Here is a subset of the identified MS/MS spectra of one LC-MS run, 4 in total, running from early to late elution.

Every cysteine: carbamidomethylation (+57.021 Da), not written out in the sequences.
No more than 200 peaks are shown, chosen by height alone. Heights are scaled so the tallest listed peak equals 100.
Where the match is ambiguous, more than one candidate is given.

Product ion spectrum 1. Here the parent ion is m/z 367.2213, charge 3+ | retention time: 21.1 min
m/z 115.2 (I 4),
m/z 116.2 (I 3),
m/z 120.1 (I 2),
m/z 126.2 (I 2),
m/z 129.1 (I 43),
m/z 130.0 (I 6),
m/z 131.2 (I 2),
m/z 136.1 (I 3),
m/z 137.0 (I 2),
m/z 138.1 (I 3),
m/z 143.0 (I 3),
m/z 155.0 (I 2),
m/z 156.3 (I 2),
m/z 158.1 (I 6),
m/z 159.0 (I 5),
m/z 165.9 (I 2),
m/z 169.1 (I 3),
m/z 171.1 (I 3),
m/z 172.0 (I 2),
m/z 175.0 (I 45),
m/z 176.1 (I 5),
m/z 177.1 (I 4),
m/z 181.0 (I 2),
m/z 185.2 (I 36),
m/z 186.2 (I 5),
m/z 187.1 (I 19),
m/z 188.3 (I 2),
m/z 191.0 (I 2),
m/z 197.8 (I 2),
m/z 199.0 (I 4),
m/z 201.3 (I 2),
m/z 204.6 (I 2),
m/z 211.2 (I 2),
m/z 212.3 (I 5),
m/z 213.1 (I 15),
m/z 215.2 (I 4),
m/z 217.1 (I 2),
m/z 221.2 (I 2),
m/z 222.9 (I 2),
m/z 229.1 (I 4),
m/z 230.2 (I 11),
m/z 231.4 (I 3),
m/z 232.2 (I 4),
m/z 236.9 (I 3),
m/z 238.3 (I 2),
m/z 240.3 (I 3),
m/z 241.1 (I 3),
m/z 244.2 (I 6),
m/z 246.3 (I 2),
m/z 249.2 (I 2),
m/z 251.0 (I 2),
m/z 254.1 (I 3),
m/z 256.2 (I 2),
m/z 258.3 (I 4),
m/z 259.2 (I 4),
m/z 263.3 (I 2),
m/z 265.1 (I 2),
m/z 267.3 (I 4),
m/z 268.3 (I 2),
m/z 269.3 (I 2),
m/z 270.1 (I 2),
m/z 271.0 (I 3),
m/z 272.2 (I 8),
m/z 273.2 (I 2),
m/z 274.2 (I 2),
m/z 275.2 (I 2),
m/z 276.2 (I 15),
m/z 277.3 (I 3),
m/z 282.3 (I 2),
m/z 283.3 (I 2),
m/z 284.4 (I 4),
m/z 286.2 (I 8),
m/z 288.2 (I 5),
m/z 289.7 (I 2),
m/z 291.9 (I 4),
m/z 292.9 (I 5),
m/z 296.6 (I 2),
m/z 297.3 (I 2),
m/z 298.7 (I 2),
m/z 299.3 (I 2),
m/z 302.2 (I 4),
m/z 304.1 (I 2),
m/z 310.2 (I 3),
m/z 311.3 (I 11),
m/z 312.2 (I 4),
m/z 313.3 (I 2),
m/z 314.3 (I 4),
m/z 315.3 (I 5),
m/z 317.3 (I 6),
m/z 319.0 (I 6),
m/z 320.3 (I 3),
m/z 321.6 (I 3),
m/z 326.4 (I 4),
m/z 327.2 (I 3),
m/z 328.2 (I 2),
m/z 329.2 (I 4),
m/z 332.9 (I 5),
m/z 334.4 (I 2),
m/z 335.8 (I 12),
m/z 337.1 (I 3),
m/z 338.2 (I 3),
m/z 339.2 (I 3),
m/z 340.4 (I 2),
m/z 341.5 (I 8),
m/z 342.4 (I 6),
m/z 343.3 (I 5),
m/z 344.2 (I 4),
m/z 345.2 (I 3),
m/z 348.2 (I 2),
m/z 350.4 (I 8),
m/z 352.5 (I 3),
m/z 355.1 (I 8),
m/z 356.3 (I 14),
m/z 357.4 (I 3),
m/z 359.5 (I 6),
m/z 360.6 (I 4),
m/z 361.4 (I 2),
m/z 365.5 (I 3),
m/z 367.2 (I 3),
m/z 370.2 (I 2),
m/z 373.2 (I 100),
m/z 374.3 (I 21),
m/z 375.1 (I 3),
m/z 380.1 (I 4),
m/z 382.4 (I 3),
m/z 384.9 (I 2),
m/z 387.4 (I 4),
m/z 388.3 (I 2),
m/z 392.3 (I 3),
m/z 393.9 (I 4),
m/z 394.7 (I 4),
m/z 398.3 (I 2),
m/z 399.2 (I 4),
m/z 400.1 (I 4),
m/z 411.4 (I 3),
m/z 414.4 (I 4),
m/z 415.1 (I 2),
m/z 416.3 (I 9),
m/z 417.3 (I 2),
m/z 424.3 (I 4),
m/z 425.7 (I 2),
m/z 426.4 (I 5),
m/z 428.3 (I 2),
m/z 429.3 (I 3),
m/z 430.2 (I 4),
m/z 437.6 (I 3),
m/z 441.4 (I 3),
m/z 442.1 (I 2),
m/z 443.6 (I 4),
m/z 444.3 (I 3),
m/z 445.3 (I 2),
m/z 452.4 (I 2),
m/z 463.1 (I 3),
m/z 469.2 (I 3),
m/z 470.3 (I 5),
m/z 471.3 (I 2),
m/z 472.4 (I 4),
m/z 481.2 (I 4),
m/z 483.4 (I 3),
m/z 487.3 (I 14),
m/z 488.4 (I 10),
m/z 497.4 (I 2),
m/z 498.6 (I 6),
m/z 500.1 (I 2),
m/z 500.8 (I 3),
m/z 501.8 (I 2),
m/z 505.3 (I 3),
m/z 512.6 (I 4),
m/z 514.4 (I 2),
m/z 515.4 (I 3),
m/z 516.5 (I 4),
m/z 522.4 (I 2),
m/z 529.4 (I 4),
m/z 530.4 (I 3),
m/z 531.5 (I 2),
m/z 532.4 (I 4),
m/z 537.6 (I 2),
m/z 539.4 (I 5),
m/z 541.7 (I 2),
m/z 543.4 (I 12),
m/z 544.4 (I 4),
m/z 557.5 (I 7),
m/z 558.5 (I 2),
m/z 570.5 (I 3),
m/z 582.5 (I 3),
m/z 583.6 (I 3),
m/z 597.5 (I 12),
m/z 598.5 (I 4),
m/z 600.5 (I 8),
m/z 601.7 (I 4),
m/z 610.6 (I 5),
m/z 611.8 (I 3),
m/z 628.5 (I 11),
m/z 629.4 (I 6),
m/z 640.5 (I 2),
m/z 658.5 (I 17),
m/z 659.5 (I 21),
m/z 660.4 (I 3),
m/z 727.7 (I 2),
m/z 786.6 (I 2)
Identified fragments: y1+ (175.0); y2+ (276.2); y3+ (373.2); y3++ (187.1); y5+ (543.4); y5++ (272.2); y6+ (658.5); b2+ (213.1); b6+ (628.5); a2+ (185.2); a3+ (286.2); y3+ 13C (374.3); y5+ 13C (544.4)
Plausible peptides:
- VLTKDAVPTR (0.99)
PTMs: none; Precursor mass error: +2.1 ppm; Taxon: Methylorubrum extorquens; Order not shown by the fragments: V1-L2, T3-K4

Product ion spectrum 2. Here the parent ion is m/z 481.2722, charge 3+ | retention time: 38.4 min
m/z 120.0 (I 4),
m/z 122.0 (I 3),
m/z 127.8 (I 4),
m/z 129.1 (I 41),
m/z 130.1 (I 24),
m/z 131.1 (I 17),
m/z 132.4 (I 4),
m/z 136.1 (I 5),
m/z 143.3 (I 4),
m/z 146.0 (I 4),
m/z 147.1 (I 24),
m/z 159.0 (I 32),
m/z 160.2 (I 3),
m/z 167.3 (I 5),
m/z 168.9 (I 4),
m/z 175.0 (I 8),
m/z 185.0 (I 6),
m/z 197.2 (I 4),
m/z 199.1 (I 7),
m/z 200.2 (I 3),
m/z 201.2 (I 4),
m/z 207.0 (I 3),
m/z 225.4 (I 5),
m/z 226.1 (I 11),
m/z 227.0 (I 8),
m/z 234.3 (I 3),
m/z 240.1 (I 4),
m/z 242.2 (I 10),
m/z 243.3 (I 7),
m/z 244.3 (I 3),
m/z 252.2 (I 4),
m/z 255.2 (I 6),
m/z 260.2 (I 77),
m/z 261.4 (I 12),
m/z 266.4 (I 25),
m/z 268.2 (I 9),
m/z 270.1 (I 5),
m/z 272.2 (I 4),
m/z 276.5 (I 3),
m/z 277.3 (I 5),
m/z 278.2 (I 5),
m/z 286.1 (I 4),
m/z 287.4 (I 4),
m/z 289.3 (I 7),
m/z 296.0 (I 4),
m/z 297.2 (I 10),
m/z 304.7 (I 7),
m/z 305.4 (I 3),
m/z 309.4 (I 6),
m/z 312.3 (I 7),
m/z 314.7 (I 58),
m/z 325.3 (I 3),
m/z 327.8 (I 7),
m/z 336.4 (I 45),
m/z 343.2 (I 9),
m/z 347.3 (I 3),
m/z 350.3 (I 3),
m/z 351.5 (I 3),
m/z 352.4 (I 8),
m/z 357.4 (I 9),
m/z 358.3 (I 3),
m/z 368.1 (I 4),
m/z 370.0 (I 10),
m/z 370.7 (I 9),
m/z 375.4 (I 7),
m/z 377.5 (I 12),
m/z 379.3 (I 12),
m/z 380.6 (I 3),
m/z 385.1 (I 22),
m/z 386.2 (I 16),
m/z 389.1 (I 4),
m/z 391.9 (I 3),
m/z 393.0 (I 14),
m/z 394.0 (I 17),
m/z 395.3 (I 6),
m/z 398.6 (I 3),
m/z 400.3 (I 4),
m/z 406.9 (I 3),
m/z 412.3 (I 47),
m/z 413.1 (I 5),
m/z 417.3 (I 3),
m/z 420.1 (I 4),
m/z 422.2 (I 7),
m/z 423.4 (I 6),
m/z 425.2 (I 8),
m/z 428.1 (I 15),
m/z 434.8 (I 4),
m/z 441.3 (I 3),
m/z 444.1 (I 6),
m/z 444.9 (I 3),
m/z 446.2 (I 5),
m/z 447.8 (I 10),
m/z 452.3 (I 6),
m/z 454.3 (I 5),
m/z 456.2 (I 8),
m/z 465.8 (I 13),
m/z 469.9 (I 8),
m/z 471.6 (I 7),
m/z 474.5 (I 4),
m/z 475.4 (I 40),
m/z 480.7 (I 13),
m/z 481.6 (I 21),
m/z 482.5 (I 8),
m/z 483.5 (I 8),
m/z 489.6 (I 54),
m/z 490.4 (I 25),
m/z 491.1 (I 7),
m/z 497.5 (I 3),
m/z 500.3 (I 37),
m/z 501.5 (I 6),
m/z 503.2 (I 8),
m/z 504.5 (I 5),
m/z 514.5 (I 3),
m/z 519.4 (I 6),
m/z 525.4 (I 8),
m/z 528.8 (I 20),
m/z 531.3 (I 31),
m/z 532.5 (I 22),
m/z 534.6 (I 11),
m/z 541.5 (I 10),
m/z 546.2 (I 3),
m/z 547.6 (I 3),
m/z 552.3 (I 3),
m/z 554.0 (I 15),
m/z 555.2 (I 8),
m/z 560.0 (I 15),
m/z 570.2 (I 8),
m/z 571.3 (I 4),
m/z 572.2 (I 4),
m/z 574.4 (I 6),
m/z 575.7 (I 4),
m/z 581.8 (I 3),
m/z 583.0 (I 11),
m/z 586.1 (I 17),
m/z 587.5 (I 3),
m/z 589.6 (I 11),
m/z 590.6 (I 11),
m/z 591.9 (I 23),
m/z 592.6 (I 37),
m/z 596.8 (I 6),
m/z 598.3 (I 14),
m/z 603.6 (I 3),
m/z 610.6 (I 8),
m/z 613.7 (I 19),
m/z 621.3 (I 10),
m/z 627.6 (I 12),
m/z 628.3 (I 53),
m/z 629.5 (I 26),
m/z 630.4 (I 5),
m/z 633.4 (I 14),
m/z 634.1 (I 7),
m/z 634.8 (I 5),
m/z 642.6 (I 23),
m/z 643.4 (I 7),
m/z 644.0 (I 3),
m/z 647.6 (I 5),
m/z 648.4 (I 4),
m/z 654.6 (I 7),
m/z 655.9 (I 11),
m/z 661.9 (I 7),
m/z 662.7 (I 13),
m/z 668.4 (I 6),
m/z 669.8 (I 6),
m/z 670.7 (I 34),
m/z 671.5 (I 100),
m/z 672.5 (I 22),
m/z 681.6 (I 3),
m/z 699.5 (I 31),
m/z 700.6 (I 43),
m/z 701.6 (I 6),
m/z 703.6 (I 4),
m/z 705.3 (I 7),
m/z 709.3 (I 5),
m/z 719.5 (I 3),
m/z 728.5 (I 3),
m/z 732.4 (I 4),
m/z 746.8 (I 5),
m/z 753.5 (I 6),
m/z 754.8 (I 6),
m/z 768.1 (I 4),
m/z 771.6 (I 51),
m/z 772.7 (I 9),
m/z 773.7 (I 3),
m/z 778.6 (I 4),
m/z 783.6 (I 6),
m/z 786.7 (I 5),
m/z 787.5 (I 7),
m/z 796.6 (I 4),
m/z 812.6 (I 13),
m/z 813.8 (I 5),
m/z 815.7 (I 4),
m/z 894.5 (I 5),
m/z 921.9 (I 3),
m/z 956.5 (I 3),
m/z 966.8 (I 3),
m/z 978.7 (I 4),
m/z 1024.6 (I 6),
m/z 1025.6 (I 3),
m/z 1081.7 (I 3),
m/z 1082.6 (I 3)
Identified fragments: y1+ (147.1); y2+ (260.2); y3+ (375.4); y4+ (503.2); y5+ (574.4); y6+ (671.5); y6++ (336.4); y7++ (394.0); y10++ (586.1); y11++ (642.6); y12++ (670.7); b2+ (159.0); b10++ (534.6); b11++ (591.9); y1-H2O+ (129.1); b11-H2O++ (583.0); prec-H2O+++ (475.4); y6+ 13C (672.5)
Plausible peptides:
- TGLDRIDPAKDLK (0.99)
PTMs: none; Precursor mass error: +0.8 ppm; Order not shown by the fragments: D4-I6

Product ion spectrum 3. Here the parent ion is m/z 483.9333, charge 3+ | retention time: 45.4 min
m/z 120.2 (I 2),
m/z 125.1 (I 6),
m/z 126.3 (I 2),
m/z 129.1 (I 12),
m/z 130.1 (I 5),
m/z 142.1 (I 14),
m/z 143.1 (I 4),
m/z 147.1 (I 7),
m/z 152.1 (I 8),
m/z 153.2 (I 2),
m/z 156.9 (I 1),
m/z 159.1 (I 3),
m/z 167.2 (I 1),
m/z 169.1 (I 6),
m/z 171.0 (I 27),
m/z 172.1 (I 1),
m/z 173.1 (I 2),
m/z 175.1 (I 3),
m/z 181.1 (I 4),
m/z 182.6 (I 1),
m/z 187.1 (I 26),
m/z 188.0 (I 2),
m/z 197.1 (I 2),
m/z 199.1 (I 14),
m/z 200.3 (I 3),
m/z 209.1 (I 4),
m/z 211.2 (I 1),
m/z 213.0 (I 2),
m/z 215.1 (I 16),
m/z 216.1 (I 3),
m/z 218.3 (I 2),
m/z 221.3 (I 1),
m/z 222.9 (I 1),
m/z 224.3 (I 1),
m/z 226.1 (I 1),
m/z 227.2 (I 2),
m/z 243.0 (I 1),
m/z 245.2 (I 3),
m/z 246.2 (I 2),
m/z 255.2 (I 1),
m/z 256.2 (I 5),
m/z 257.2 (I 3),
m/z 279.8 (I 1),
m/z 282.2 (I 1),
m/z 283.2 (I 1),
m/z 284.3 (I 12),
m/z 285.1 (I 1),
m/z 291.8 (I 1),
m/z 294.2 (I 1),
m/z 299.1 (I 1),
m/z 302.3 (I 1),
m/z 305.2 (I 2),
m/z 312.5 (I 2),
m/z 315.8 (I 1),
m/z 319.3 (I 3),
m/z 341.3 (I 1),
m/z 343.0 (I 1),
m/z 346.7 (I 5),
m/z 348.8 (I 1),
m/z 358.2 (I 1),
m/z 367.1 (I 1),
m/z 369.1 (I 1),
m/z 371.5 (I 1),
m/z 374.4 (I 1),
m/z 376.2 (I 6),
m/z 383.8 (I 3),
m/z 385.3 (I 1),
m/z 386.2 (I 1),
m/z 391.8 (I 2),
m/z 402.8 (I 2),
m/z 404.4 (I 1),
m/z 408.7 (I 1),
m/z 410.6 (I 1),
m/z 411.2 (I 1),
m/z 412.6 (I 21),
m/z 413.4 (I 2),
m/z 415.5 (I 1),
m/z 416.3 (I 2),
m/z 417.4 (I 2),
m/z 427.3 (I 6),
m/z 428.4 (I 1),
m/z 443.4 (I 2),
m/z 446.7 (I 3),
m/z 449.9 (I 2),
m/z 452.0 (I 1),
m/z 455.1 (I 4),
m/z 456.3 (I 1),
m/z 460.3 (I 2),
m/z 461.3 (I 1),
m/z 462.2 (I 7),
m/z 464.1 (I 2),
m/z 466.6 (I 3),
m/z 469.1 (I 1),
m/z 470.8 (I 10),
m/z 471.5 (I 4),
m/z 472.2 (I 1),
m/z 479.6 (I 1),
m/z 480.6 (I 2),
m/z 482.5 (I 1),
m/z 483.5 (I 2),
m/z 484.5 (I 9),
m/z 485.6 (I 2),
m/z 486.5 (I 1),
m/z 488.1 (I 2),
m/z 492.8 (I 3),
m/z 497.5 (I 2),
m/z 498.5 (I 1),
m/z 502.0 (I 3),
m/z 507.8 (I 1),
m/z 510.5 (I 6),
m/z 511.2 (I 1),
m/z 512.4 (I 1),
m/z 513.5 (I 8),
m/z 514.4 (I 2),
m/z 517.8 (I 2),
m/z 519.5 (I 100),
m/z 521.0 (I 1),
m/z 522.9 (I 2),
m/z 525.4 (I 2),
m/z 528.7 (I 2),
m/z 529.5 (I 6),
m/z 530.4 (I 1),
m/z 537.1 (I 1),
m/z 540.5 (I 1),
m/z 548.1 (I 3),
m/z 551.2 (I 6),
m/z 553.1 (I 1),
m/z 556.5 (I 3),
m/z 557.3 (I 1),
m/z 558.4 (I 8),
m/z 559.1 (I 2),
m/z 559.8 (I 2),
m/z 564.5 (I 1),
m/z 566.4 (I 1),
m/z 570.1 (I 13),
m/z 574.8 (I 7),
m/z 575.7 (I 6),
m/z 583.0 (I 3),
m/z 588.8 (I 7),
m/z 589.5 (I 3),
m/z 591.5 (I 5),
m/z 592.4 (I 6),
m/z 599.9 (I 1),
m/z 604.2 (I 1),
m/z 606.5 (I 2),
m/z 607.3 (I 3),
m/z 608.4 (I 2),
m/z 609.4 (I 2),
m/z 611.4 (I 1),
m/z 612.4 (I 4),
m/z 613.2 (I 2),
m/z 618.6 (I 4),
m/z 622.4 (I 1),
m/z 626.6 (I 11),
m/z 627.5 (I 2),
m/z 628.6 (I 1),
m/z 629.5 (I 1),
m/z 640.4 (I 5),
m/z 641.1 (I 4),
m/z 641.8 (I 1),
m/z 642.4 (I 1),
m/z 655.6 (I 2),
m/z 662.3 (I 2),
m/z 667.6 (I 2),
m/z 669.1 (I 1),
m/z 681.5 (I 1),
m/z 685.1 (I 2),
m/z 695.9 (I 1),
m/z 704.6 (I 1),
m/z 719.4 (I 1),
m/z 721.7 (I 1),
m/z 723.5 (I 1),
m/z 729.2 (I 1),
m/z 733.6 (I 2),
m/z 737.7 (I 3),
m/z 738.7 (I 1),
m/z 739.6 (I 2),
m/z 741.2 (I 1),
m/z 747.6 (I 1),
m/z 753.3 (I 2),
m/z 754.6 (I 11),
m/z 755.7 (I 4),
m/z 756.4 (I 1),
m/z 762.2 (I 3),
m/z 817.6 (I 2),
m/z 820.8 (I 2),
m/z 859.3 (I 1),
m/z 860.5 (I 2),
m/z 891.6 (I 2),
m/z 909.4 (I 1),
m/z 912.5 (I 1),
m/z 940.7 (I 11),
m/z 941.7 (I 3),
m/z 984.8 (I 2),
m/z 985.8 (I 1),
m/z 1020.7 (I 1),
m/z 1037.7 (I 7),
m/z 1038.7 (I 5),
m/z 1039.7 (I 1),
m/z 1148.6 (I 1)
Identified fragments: y1+ (147.1); y2+ (218.3); y4+ (376.2); y5+ (513.5); y6+ (626.6); y7+ (754.6); y8+ (940.7); y8++ (470.8); y9+ (1037.7); y9++ (519.5); y10++ (570.1); y11++ (618.6); b2+ (215.1); b3+ (312.5); y1-H2O+ (129.1); a2+ (187.1); a3+ (284.3); b7++ or y11+++ (412.6); imm W (159.1); y5+ 13C (514.4); y6+ 13C (627.5); y7+ 13C (755.7); y8+ 13C (941.7); y9+ 13C (1038.7)
Plausible peptides:
- LTPTPWQLHASAK (0.99)
PTMs: none; Precursor mass error: +0.3 ppm; Order not shown by the fragments: L1-T2, A10-S11

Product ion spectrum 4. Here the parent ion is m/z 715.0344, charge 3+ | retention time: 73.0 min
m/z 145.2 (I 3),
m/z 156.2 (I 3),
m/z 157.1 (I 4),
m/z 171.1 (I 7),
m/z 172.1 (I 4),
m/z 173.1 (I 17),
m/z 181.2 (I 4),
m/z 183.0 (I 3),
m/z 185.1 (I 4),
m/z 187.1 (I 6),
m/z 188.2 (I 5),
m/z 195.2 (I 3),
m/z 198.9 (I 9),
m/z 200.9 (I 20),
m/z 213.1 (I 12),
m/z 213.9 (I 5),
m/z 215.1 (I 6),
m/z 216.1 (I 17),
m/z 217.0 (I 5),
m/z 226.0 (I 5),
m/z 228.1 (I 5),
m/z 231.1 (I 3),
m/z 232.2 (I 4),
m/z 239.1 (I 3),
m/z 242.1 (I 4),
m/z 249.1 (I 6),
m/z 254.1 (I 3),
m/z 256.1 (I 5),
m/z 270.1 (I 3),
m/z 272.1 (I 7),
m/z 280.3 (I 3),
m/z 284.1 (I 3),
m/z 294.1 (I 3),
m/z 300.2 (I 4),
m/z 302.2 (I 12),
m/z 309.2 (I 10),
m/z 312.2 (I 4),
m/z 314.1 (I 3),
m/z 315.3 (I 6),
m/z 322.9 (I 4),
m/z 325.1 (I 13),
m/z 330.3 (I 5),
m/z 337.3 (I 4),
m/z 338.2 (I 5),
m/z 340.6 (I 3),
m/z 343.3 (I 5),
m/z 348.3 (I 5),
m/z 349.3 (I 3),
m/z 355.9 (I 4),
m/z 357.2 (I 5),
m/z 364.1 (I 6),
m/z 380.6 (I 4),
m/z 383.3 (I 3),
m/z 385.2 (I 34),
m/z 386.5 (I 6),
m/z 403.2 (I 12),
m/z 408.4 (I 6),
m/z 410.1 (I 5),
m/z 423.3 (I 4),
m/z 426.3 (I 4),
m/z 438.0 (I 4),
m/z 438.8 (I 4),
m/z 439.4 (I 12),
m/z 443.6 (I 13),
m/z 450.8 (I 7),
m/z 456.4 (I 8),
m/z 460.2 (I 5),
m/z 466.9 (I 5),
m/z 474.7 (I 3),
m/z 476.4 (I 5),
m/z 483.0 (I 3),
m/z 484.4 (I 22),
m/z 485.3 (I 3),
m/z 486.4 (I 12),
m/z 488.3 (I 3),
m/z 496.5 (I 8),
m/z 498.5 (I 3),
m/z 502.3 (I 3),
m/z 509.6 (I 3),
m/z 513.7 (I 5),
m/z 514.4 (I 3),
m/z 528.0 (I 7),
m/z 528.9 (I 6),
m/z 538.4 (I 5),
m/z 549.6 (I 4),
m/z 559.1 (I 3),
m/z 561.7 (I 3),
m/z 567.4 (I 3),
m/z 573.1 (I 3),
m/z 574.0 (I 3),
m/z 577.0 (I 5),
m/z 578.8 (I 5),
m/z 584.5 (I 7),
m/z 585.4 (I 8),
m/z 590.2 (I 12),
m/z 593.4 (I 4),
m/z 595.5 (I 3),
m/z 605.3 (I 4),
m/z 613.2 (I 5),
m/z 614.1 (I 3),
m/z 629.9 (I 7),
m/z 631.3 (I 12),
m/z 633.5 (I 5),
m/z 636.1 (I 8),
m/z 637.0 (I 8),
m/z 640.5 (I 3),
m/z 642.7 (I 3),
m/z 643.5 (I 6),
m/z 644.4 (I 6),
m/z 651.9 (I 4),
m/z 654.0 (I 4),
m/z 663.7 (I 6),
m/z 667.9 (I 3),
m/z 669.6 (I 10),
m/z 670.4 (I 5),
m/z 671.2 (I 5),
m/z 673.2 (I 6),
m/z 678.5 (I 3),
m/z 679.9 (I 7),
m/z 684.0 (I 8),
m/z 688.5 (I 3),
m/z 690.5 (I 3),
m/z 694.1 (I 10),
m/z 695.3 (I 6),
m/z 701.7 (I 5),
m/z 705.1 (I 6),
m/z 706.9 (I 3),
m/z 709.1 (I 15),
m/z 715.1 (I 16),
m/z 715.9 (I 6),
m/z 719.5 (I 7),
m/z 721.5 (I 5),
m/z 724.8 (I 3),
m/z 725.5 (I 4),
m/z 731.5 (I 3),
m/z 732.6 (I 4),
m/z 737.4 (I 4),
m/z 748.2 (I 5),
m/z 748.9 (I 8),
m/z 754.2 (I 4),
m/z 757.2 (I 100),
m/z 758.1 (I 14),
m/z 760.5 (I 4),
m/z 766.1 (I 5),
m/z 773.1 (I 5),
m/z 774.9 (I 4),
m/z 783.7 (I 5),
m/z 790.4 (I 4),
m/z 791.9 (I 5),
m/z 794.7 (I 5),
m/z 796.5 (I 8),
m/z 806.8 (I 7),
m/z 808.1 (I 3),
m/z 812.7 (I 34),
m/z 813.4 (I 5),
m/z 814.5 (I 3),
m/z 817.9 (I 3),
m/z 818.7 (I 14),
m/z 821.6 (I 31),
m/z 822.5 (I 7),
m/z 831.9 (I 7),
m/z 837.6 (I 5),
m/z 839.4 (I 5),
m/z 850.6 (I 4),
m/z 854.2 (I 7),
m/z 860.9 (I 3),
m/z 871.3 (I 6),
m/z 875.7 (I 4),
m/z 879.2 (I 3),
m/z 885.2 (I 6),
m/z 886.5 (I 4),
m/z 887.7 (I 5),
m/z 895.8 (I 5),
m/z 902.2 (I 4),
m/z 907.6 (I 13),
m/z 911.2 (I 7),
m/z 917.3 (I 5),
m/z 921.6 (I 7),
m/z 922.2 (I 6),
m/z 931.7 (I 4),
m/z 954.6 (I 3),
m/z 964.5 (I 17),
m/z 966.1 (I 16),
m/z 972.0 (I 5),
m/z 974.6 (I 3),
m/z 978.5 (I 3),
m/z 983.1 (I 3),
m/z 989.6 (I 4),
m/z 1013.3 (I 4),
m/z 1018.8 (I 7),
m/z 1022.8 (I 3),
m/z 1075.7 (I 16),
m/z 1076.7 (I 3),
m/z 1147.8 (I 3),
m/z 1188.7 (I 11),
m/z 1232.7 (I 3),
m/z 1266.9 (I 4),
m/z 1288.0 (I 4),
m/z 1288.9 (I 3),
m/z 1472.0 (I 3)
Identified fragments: y4+ (348.3); y5+ (476.4); y7+ (590.2); y8+ (719.5); y9+ (818.7); y10+ (931.7); y12+ (1075.7); y13+ (1188.7); y17++ (757.2); y18++ (821.6); b2+ (173.1); b3+ (302.2); b4+ (403.2); b5+ (502.3); b6+ (631.3); y18-H2O++ (812.7); b4-H2O+ (385.2); b5-H2O+ (484.4); b5-H2O+ 13C (485.3); y12+ 13C (1076.7)
Plausible peptides:
- DGETVEPGAVLGSIVEGGKGSGK (0.99)
PTMs: none; Precursor mass error: +0.4 ppm; Order not shown by the fragments: D1-G2, P7-V10, G12-S13, G20-K23

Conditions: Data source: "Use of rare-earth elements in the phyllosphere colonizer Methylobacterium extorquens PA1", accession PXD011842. Source organism: Methylorubrum extorquens PA1. Sample conditions: strain: PA1; material: bacterial cells. The sample was digested using trypsin. The fragmentation method was HCD, and the measurements were made on Orbitrap Fusion. Expect fragment mass errors of up to 0.5 m/z.